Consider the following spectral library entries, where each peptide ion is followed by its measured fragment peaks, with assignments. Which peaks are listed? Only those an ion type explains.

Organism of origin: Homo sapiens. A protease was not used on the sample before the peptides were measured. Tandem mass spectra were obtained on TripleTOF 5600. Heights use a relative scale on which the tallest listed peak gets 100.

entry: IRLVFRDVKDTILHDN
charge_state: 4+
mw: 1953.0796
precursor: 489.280
mz: [110.072, 133.063, 231.058, 248.084, 251.149, 253.096, 253.164, 270.193, 385.148, 498.233, 500.315, 564.353, 611.320, 621.885, 785.490, 883.536, 900.548, 1127.735, 1242.728, 1325.794, 1569.945, 1679.001, 1707.000]
height: [53, 12, 13, 9, 23, 21, 24, 10, 33, 39, 12, 26, 13, 19, 12, 10, 100, 14, 38, 12, 10, 17, 29]
annotation: ["H immonium", "y1", "y2-17", "y2", "internal-LH", "internal-HD", "b2-17", "b2", "y3", "y4", "b8^2+", "b9^2+", "y5", "b10^2+", "b6", "b7-17", "b7", "b9", "b10", "b11-18", "b13", "a14", "b14"]
Confidence in the match: 99%

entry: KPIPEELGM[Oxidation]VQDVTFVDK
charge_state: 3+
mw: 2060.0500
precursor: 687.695
mz: [129.102, 262.139, 321.230, 339.240, 356.146, 361.206, 506.263, 508.272, 609.326, 677.353, 694.384, 708.393, 807.457, 823.421, 864.493, 934.472, 947.511, 951.472, 1011.519, 1050.564, 1110.591, 1722.834]
height: [25, 28, 35, 39, 24, 31, 22, 30, 50, 22, 39, 28, 22, 100, 75, 34, 23, 75, 77, 57, 37, 21]
annotation: ["y1-18", "y2", "b3-18", "b3", "internal-PEE", "y3", "b9^2+", "y4", "y5", "b12^2+", "b6", "y6", "b7", "y7", "b8", "y8-17", "b9-64", "y8", "b9", "y9", "b10", "y15"]
Confidence in the match: 99%

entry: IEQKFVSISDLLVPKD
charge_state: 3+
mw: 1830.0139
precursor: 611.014
mz: [262.140, 359.193, 458.258, 571.345, 646.373, 814.445, 886.480, 1147.602, 1260.699, 1373.806, 1717.952]
height: [18, 100, 38, 18, 18, 17, 22, 20, 23, 19, 18]
annotation: ["y2", "y3", "y4", "y5", "b5", "b7-18", "y8", "b10", "b11", "b12", "y15"]
Confidence in the match: 99%

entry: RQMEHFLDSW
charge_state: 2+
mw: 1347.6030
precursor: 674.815
mz: [120.080, 205.094, 292.130, 341.651, 517.250, 545.248, 665.287, 665.790, 682.310, 829.361, 1057.492, 1144.520]
height: [75, 36, 30, 55, 36, 88, 33, 38, 100, 56, 85, 44]
annotation: ["F immonium", "y1", "y2", "b5^2+", "a4", "b4", "b5-17", "prec-18^2+", "b5", "b6", "b8", "b9"]
Confidence in the match: 99%